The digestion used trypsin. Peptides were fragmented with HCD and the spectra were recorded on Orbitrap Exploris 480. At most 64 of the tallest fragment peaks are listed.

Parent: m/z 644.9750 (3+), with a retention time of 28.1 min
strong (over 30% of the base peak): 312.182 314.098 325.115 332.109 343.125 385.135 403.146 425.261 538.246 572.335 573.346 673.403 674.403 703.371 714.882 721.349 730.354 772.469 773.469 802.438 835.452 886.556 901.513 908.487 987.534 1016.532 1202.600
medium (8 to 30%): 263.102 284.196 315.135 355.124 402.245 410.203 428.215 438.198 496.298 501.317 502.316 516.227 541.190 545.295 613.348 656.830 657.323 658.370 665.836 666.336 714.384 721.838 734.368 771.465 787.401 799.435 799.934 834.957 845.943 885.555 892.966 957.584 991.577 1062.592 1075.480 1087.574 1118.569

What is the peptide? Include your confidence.
ESGSIEQDADVVMFIHR
How sure: firm
Other candidates: none

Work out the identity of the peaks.
312.182  y2
425.261  y3
572.335  y4
703.371  y5
802.438  y6
901.513  y7
1016.532  y8
1087.574  y9
1202.600  y10
665.836  y11++
730.354  y12++
656.830  y11-H2O++
657.323  y11-NH3++
721.349  y12-H2O++
721.838  y12-NH3++
343.125  b4-H2O
666.336  y11++ isotope

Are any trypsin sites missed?
Missed cleavages: none.

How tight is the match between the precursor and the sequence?
m/z (calc) = 644.9755; error = -0.8 ppm.